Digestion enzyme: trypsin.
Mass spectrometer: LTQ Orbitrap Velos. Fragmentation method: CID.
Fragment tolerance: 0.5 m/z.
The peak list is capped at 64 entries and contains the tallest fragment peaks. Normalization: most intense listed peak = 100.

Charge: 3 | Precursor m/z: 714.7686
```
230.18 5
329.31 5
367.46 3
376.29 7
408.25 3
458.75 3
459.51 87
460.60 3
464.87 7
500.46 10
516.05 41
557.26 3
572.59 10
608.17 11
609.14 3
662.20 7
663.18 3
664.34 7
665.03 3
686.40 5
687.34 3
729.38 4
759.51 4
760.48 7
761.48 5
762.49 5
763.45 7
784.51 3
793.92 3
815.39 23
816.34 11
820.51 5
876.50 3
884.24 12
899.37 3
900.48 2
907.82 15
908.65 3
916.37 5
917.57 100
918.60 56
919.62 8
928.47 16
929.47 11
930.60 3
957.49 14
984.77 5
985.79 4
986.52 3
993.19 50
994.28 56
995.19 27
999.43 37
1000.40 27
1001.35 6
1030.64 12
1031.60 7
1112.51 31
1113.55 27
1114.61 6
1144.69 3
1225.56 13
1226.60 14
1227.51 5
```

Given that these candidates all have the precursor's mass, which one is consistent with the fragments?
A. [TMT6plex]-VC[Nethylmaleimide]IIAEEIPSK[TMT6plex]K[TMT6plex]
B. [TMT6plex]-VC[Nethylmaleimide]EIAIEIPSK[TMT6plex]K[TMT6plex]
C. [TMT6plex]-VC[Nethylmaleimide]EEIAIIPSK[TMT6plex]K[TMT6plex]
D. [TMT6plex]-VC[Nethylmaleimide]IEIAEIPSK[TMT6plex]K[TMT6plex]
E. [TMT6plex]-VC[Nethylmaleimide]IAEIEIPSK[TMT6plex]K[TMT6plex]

Answer: C

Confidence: confident
Fragment ions: b1 at 329.31, y1 at 376.29, y4++ at 459.51, b6++ at 500.46, y5++ at 516.05, b2 at 557.26, y6++ at 572.59, y7++ at 608.17, y8++ at 664.34, b3 at 686.40, b3 13C at 687.34, b4 at 815.39, b4 13C at 816.34, y3 at 820.51, b11++ at 884.24, y11++ at 907.82, y4 at 917.57, y4 13C at 918.60, b5 at 928.47, b5 13C at 929.47, b6 at 999.43, b6 13C at 1000.40, y5 at 1030.64, y5 13C at 1031.60, b7 at 1112.51, b7 13C at 1113.55, b8 at 1225.56